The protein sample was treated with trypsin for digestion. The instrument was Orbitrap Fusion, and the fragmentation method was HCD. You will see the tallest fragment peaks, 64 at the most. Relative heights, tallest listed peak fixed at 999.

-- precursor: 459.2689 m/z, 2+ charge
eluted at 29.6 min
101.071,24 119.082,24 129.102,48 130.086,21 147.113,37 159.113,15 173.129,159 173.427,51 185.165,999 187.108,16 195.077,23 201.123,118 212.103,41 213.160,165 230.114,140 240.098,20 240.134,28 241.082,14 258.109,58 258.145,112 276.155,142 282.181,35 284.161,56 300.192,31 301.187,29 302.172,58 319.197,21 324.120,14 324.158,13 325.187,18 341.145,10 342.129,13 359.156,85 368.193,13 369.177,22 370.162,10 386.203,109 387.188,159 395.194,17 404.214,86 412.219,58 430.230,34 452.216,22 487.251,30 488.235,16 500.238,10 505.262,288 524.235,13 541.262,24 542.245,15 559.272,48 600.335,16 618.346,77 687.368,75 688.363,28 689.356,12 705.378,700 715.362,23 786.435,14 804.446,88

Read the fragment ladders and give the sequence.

The uncharged mass of the precursor at m/z 459.2689 (2+) is 916.523 Da.

y ladder as read from the C-terminus, with water plus a proton (19.018) as the base:
y1 147.113: +128.095 = K
y2 276.155: +129.042 = E
y3 404.214: +128.059 = Q
y4 505.262: +101.048 = T
y5 618.346: +113.084 = L/I
y6 705.378: +87.032 = S
y7 804.446: +99.068 = V
From the last y ion to the intact peptide (MH+): 113.08 = L/I

b-ion ladder, read starting at the N-terminus, from a single proton (1.007):
b2 213.160: +212.153 = tentatively L/I + V, order unknown
b3 300.192: +87.032 = S

Peptide match LVSLTQEK; calc. mass 916.523 Da. Note that the steps do not separate L from I.

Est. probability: 99%
Identified fragments: 147.113 y1; 276.155 y2; 404.214 y3; 505.262 y4; 618.346 y5; 705.378 y6; 804.446 y7; 213.160 b2; 300.192 b3; 129.102 y1-H2O; 130.086 y1-NH3; 258.145 y2-H2O; 386.203 y3-H2O; 387.188 y3-NH3; 487.251 y4-H2O; 488.235 y4-NH3; 600.335 y5-H2O; 687.368 y6-H2O; 786.435 y7-H2O; 282.181 b3-H2O; 185.165 a2; 159.113 int. VS-CO; 173.129 int. SL-CO; 187.108 int. VS; 201.123 int. SL; 212.103 int. TQ-H2O; 230.114 int. TQ; 240.098 int. QE-H2O; 258.109 int. QE; 284.161 int. SLT-H2O; 302.172 int. SLT; 341.145 int. TQE-H2O; 359.156 int. TQE; 430.230 int. SLTQ; 101.071 imm Q